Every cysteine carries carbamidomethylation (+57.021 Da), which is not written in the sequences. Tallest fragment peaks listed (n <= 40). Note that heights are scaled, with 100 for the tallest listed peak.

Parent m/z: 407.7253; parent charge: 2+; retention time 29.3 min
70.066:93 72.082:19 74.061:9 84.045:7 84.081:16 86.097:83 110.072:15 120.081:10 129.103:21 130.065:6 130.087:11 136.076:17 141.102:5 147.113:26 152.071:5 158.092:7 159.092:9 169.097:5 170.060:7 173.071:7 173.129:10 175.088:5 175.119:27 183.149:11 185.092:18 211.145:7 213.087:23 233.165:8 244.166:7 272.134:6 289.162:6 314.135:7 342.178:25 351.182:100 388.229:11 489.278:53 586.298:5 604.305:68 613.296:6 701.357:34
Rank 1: LPDTVNR
Estimated probability: 99%
Alternatives: none
Chemical formula: C34H59N11O12
Monoisotopic mass: 813.4345 Da
Mass error: +1.9 ppm
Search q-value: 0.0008
Explained peaks: Imm-P (70.066); Imm-V (72.082); Imm-T (74.061); Imm-L/I (86.097); y1-NH3 (158.092); y1 (175.119); a2 (183.149); PD-CO internal (185.092); b2 (211.145); PD internal (213.087); y2-NH3 (272.134); y2 (289.162); PDT internal (314.135); y6-H2O++ (342.178); y6++ (351.182); y3 (388.229); y4 (489.278); y5-H2O (586.298); y5 (604.305); y6 (701.357)

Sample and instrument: The study covers Caenorhabditis elegans and Homo sapiens. Enzymatic digestion was performed using trypsin. Fragmentation was carried out by HCD, with Q Exactive HF as the instrument.